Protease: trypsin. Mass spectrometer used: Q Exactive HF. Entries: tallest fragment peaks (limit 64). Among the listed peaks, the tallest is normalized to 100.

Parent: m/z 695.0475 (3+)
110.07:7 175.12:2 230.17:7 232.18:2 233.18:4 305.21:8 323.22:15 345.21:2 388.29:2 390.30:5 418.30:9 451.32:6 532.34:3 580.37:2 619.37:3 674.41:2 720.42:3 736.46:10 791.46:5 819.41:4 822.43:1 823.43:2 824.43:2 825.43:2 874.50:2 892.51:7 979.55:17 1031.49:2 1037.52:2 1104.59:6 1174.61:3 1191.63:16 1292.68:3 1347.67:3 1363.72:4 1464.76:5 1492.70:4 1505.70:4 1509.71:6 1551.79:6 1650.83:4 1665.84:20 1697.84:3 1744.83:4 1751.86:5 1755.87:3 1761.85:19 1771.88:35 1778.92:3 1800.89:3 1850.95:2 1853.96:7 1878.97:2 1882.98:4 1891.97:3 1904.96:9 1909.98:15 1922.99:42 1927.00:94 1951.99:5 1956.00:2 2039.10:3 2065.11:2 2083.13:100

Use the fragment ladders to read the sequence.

For precursor m/z 695.0475 and charge 3+: neutral mass 2082.121 Da.

y series, reading in from the C-terminus, initial value water plus a proton (19.018):
y1 451.32: +432.30 = K(+304.21)
y2 580.37: +129.05 = E
y3 736.46: +156.09 = R
y5 979.55: +243.09 = tentatively D + Q, or E + N, or G + W, order unknown
y7 1191.63: +212.08 = tentatively D + P, order unknown
y8 1292.68: +101.05 = T
y9 1363.72: +71.04 = A
y10 1464.76: +101.04 = T
y11 1551.79: +87.03 = S
y12 1665.84: +114.05 = N
From the last y ion to the intact peptide (MH+): 417.29 = L/I with the terminal +304.21

Starting from a proton (1.007), the b series reads from the N-terminus:
b1 418.30: +417.29 = L/I with the terminal +304.21
b2 532.34: +114.04 = N
b3 619.37: +87.03 = S
b4 720.42: +101.05 = T
b5 791.46: +71.04 = A
b6 892.51: +101.05 = T
b8 1104.59: +212.08 = tentatively D + P, order unknown
b10 1347.67: +243.08 = tentatively D + Q, or E + N, order unknown
End of the b ladder to MH+ - H2O: 717.45 = a gap of unknown composition

These singly charged ions give only part of the sequence: [+304.2071]-LNSTAT[212.08 Da][243.08 Da]REK[+304.2071]. Read L as L or I.

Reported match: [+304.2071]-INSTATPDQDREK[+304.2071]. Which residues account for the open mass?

212.08 Da is PD, whose residues add up to 212.080.
243.08 Da is QD, whose residues add up to 243.086.
Total: 2082.120 Da calculated, 2082.121 Da from the precursor.

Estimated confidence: almost certain, 99%
Ion assignments: cleaved tag at 305.21, a1 at 390.30, b1 at 418.30, y1 at 451.32, b2 at 532.34, y2 at 580.37, b3 at 619.37, b4 at 720.42, y3 at 736.46, b5 at 791.46, b6-H2O at 874.50, b6 at 892.51, y5 at 979.55, b8 at 1104.59, y7-NH3 at 1174.61, y7 at 1191.63, y8 at 1292.68, b10 at 1347.67, y9 at 1363.72, y10 at 1464.76, y11 at 1551.79, y12 at 1665.84, p at 2083.13